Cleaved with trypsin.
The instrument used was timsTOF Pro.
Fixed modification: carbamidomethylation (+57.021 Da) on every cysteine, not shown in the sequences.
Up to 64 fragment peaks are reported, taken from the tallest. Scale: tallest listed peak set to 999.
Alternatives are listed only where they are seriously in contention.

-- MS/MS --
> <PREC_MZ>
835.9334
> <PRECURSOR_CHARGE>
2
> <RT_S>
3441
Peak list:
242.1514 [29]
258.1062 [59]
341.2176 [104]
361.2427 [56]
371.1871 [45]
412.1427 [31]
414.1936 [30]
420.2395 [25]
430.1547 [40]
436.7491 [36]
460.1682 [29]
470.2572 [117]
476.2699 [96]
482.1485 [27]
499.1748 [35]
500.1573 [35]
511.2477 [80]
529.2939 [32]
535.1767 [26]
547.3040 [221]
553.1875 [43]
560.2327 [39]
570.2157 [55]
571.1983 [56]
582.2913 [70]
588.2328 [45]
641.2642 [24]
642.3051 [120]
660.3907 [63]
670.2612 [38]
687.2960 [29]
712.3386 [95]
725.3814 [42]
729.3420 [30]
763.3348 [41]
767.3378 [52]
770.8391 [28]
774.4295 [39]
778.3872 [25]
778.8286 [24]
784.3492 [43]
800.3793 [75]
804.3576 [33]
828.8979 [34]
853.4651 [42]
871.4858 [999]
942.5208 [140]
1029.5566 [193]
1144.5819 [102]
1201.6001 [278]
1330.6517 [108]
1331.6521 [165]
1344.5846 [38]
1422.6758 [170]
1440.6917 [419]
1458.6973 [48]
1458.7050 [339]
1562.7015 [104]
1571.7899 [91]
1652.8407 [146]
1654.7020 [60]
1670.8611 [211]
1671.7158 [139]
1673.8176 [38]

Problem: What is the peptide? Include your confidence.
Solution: VLQEGDSAPNIADLTK (0.99)

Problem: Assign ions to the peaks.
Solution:
361.2427 → y3
476.2699 → y4
547.3040 → y5
660.3907 → y6
774.4295 → y7
871.4858 → y8
942.5208 → y9
1029.5566 → y10
1144.5819 → y11
1201.6001 → y12
1330.6517 → y13
1458.7050 → y14
1571.7899 → y15
341.2176 → b3
470.2572 → b4
642.3051 → b6
729.3420 → b7
800.3793 → b8
529.2939 → y5-H2O
853.4651 → y8-H2O
1440.6917 → y14-H2O
1670.8611 → precursor
242.1514 → int. LQ
258.1062 → int. QE
430.1547 → int. QEGD
511.2477 → int. PNIAD
1331.6521 → y13 M+1

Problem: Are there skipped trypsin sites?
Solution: No, none.

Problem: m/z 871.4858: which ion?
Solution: The identity of the m/z 871.4858 peak is y8: the last 8 residues (PNIADLTK), charge 1+.

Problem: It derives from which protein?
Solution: Chromosome 6 open reading frame 58 (LOC110529547, A0A060WCI5, Oncorhynchus mykiss), residues 274 to 289.

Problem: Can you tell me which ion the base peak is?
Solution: m/z 871.4858 is y8: the last 8 residues (PNIADLTK), charge 1+.